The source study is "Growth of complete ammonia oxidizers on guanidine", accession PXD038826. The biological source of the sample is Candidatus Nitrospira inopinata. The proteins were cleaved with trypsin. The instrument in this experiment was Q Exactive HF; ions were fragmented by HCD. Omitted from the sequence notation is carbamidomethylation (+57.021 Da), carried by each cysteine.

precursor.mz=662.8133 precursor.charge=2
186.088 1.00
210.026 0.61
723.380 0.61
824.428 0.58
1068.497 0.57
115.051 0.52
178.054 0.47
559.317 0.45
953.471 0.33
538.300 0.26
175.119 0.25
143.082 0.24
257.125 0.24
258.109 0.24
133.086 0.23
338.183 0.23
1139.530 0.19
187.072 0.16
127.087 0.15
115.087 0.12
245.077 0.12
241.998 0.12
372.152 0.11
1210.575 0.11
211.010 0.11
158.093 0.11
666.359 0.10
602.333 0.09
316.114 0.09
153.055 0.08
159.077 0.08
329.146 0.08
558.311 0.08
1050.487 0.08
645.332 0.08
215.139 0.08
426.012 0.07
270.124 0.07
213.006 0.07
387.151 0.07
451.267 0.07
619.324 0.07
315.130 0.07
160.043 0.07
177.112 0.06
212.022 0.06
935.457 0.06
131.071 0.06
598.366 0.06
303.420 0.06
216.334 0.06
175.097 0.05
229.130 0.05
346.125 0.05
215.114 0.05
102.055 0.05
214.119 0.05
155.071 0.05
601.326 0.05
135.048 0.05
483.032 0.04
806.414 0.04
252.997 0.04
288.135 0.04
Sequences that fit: {"[+43.0058]-AAADETGQSLYR": "90%"}
PTMs: carbamylation on the N-terminus; Monoisotopic mass: 1323.6055 Da; Mass error: +4.9 ppm; Bond coverage: 11 of 11; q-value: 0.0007; Protein match: Enolase (eno, A0A0S4L042); Residues: 121-132; Species: Candidatus Nitrospira; Neutral mass: 1323.612 Da
Peaks accounted for:
m/z 175.119: y1
m/z 338.183: y2
m/z 451.267: y3
m/z 538.300: y4
m/z 666.359: y5
m/z 723.380: y6
m/z 824.428: y7
m/z 953.471: y8
m/z 1068.497: y9
m/z 1139.530: y10
m/z 1210.575: y11
m/z 115.051: b1
m/z 186.088: b2
m/z 257.125: b3
m/z 372.152: b4
m/z 806.414: y7-H2O
m/z 935.457: y8-H2O
m/z 1050.487: y9-H2O
m/z 158.093: a2
m/z 229.130: a3
m/z 115.087: internal AA-CO
m/z 143.082: internal AA
m/z 159.077: internal TG
m/z 187.072: internal AD
m/z 245.077: internal DE
m/z 258.109: internal AAD
m/z 316.114: internal ADE
m/z 346.125: internal DET
m/z 387.151: internal AADE
m/z 102.055: E immonium